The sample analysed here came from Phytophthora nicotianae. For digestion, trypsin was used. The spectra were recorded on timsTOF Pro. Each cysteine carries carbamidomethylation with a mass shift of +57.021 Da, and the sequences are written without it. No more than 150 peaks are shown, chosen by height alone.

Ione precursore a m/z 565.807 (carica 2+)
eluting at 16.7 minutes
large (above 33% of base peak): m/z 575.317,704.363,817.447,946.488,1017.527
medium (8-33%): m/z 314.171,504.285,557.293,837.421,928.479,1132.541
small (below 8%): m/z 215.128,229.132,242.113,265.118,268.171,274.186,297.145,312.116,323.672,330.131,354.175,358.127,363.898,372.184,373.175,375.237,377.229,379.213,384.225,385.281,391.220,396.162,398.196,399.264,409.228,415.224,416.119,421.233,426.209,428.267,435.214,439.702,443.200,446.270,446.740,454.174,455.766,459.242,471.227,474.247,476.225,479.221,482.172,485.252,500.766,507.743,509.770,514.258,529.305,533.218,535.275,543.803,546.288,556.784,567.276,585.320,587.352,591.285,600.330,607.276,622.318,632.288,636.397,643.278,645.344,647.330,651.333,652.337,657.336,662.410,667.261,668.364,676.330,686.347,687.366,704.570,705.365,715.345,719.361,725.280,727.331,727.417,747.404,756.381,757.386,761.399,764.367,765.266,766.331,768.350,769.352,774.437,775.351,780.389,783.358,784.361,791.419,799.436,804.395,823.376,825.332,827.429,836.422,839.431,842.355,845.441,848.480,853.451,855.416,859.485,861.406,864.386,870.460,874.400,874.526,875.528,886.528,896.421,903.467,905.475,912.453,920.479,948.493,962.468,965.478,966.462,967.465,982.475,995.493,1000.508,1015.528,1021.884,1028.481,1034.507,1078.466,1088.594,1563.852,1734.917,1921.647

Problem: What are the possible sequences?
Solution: IAEIEAETVR - confident, 99%

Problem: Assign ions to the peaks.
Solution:
274.186 y2
375.237 y3
504.285 y4
575.317 y5
704.363 y6
817.447 y7
409.228 y7 2+
946.488 y8
1017.527 y9
314.171 b3
756.381 b7
686.347 y6-H2O
799.436 y7-H2O
928.479 y8-H2O
1000.508 y9-NH3
557.293 p-NH3 2+
330.131 int. EAE
705.365 y6 isotope

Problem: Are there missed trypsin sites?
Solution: None.

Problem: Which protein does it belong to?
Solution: Band 7 domain-containing protein (L914_18548, W2K7S3), residues 368 to 377 (not unique: other genes encoding it, 2).